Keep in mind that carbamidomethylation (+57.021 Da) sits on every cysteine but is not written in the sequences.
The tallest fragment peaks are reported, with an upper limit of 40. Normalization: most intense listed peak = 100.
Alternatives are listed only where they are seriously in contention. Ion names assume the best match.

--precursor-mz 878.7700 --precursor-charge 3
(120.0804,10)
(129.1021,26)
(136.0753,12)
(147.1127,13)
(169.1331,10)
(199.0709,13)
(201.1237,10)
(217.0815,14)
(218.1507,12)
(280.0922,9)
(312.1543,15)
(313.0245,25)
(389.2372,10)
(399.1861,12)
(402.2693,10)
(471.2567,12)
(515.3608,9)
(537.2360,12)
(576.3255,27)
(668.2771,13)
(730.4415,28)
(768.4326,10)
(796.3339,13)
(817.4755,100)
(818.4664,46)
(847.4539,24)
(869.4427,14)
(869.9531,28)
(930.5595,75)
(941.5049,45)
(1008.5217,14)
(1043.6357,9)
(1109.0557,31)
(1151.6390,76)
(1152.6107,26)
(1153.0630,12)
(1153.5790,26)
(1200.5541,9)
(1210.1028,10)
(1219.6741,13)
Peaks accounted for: 129.1021 y1-H2O, 136.0753 imm Y, 147.1127 y1, 199.0709 b2-H2O, 201.1237 y2-NH3, 217.0815 b2, 218.1507 y2, 312.1543 b3-H2O, 399.1861 b4-H2O, 402.2693 y4, 515.3608 y5, 730.4415 y7, 817.4755 y8, 930.5595 y9, 1043.6357 y10, 1109.0557 y20²⁺
Peptide candidates:
- ESLSSDEQDHYLDALLSSQLALAK with an M+1 precursor (0.85)
Backbone bonds with an ion: 10 of 23; Protein: Probable E3 ubiquitin-protein ligase HERC1 (HERC1, Q15751); Position in protein: 68-91; Stretches of unproven order: E1-S2, L3-S4, S5-A14, S18-Q19, A21-L22

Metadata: Sample origin: Homo sapiens. Digestion enzyme: trypsin. Fragmented using HCD.